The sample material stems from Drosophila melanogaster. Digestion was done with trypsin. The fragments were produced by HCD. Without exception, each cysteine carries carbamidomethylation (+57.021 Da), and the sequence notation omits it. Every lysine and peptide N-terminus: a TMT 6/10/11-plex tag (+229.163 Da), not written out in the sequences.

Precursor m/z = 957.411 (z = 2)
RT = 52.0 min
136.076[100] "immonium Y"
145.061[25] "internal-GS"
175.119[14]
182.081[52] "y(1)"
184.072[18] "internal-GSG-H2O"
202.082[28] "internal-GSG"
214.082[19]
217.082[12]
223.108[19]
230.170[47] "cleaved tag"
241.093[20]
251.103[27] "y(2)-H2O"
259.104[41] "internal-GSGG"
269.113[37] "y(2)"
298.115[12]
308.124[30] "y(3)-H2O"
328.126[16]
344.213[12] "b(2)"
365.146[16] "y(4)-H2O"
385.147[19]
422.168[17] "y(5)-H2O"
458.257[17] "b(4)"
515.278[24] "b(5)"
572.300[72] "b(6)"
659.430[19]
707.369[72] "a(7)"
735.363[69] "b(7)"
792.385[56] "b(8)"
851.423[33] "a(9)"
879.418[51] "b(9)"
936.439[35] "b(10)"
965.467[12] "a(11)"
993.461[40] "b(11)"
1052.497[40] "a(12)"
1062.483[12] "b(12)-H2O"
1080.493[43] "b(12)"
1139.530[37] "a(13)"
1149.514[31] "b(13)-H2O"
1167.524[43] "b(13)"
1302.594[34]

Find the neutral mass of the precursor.
1912.807 Da [(m/z − 1.00728) × 2].

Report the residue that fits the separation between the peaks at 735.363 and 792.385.
It works out to 57.022, which fits glycine (G) (residue mass 57.021).

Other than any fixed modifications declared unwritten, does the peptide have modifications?
No modifications to list.

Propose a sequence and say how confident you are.
GGGGGGYGSGGSSYGSGGGSY [near certain]

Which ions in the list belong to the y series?
y1 and y2.

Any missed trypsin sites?
Zero missed sites.

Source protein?
Keratin, type II cytoskeletal 1 (KRT1, P04264, Homo sapiens), residues 519 to 539.

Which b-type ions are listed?
b2, b4, b5, b6, b7, b8, b9, b10, b11, b12 and b13.